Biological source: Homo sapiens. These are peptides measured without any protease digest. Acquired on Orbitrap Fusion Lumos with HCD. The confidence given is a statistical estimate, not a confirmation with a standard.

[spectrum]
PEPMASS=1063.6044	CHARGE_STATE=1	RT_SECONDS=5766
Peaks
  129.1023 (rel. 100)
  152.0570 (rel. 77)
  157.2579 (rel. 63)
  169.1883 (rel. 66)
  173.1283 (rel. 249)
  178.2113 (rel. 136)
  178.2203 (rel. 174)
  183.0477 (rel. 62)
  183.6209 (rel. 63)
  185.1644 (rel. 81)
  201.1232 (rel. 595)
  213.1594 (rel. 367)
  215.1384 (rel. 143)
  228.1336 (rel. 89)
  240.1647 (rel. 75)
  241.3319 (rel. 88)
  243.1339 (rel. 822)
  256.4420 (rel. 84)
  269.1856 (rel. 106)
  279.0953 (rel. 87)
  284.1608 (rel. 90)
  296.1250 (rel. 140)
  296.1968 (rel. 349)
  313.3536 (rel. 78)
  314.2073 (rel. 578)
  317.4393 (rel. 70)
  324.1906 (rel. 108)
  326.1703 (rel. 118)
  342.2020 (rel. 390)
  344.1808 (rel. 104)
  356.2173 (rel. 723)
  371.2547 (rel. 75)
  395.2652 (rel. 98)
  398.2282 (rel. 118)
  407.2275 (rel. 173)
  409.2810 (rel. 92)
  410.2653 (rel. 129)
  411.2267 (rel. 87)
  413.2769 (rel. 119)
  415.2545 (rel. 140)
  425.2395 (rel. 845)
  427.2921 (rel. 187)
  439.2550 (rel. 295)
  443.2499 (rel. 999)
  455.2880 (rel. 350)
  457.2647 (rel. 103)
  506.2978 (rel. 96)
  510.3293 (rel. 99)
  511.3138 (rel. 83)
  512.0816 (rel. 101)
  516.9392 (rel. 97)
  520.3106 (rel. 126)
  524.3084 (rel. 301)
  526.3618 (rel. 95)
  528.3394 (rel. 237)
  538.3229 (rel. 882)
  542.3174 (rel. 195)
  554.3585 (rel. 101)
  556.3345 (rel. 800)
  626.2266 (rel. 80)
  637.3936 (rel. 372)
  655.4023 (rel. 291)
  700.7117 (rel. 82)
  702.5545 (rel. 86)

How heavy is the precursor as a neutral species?
The neutral mass is 1062.597 Da, from (m/z − 1.00728) × 1.

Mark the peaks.
y2 +NY at 296.13, b2 +TV at 201.12, b3 +L at 314.21, b4 +E at 443.25, b5 +L at 556.33, b6 +V at 655.40, b4-H2O at 425.24, b5-H2O at 538.32, b6-H2O at 637.39, a2 at 173.13, a4 at 415.25, a5 at 528.34, internal VL-CO at 185.16, internal VL at 213.16, internal LE-CO at 215.14, internal IN at 228.13, internal LE at 243.13, internal VLE-H2O at 324.19, internal VLE at 342.20, internal LEL at 356.22, internal VLEL at 455.29

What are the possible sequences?
TVLELVINY (confidence 99%)

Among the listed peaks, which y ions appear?
y2.